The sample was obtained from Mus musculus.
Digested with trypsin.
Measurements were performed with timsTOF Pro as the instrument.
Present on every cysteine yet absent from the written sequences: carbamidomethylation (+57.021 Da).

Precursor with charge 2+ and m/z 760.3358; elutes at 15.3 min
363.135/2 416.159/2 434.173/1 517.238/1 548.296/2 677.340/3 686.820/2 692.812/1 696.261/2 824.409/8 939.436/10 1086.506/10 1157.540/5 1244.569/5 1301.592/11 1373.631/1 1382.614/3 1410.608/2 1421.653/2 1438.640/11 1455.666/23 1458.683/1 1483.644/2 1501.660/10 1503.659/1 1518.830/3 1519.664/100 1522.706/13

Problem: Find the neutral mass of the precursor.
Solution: M = (m/z − 1.00728) × 2 = 1518.657 Da.

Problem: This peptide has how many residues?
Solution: Residues: 13.

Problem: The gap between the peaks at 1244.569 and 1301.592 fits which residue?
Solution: The distance between the peaks is 57.023, which fits the residue mass of glycine (G), 57.021.

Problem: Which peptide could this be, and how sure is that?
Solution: M[Oxidation]AGSAFDFENMKR (prob. 0.99)

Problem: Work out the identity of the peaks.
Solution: 1519.664 [precursor], 1301.592 [y11], 1086.506 [y8], 939.436 [y7], 824.409 [y6], 1157.540 [y9], 1244.569 [y10], 677.340 [y5], 548.296 [y4], 696.261 [b7], 416.159 [b5-H2O], 363.135 [b4], 686.820 [y12^2+], 434.173 [b5], 517.238 [b6-CH4SO]

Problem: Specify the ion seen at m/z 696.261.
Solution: mz=696.261; ion=b7; description=the first 7 residues (MAGSAFD), charge 1+

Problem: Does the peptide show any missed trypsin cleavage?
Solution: 1 left uncut: after K12.